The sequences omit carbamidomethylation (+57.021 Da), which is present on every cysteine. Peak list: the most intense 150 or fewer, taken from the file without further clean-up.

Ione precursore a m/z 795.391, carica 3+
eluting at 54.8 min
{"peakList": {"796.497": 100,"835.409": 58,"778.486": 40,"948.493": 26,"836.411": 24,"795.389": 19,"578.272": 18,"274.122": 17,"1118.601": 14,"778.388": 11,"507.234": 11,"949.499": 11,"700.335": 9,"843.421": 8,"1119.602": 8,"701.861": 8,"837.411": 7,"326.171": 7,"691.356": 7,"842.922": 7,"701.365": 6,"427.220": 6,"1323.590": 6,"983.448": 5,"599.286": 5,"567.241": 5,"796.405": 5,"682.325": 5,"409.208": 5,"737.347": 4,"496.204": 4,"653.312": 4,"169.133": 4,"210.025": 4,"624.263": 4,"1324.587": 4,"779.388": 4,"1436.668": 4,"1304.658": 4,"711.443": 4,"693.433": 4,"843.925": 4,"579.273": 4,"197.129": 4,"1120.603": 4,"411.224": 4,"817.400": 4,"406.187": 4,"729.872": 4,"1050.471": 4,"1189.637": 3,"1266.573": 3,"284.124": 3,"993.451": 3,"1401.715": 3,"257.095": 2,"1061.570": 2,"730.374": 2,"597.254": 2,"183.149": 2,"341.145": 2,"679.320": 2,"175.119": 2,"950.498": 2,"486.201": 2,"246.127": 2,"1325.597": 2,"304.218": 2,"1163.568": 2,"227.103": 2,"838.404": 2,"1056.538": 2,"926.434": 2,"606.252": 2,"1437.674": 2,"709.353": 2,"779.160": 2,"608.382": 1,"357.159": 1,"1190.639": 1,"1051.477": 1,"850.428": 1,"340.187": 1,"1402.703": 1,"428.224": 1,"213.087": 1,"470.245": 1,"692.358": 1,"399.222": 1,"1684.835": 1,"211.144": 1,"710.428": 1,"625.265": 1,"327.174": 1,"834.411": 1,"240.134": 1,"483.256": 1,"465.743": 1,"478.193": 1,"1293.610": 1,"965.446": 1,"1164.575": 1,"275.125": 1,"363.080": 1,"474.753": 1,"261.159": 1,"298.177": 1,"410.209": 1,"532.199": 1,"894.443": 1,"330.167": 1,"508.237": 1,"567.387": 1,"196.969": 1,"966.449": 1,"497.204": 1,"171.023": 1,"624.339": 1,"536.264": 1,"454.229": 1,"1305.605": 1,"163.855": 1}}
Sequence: ICPVETPEGPN[Deamidated]AGLIGSLATCAR
Confidence: 99%
Elemental formula: C100H166N28O35S2 | Calculated monoisotopic mass: 2383.1512 Da | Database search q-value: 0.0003 | Measured neutral mass: 2383.151 Da | Order taken from the database: I1-C2, P3-V4, P7-E8, C21-A22
Ions assigned: {"169.13": "PV-CO internal", "175.12": "y1", "197.13": "PV internal", "213.09": "PN[Deamidated] internal", "227.10": "PE internal", "246.13": "a2", "274.12": "b2", "275.13": "b2 iso1", "284.12": "PEG internal", "326.17": "PVE internal", "327.17": "PVE internal iso1", "330.17": "VET internal", "341.15": "GPN[Deamidated]A internal", "357.16": "CPV internal", "406.19": "y3", "427.22": "PVET internal", "428.22": "PVET internal iso1", "454.23": "PN[Deamidated]AGL internal", "465.74": "y9-H2O²⁺", "470.25": "b4", "474.75": "y9²⁺", "486.20": "CPVE internal", "496.20": "PEGPN[Deamidated] internal", "497.20": "PEGPN[Deamidated] internal iso1", "507.23": "y4", "508.24": "y4 iso1", "567.24": "PEGPN[Deamidated]A internal", "578.27": "y5", "579.27": "y5 iso1", "599.29": "b5", "653.31": "PVETPE internal", "682.33": "b6-H2O", "691.36": "y6", "692.36": "y6 iso1", "700.34": "b6", "701.37": "y14²⁺", "701.86": "y14²⁺ iso1", "729.87": "y15²⁺", "730.37": "y15²⁺ iso1", "778.39": "y7", "779.39": "y7 iso1", "795.39": "precursor³⁺", "817.40": "y8-H2O", "834.41": "y17-NH3²⁺", "835.41": "y8", "836.41": "y8 iso1", "837.41": "y8 iso2", "842.92": "y17²⁺", "843.42": "y17²⁺ iso1", "843.93": "y17²⁺ iso2", "926.43": "b8", "948.49": "y9", "949.50": "y9 iso1", "950.50": "y9 iso2", "965.45": "b9-H2O", "966.45": "b9-H2O iso1", "983.45": "b9", "1061.57": "y10", "1118.60": "y11", "1119.60": "y11 iso1", "1120.60": "y11 iso2", "1189.64": "y12", "1190.64": "y12 iso1", "1266.57": "b12", "1304.66": "y13", "1323.59": "b13", "1324.59": "b13 iso1", "1325.60": "b13 iso2", "1401.72": "y14", "1436.67": "b14", "1437.67": "b14 iso1", "1684.84": "y17"}

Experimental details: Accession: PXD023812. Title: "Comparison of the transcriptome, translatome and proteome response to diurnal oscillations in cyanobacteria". The sample was sourced from Synechocystis sp. PCC 6803 substr. GT-I. Sample conditions: strain: PCC 6803 substrain GT-I; material: cells; medium: BG-11; setting: turbidostat photobioreactor, artificial day-night light regime, 7% CO2. Digestion: trypsin. Fragment spectra were generated by HCD and measured on Q Exactive HF.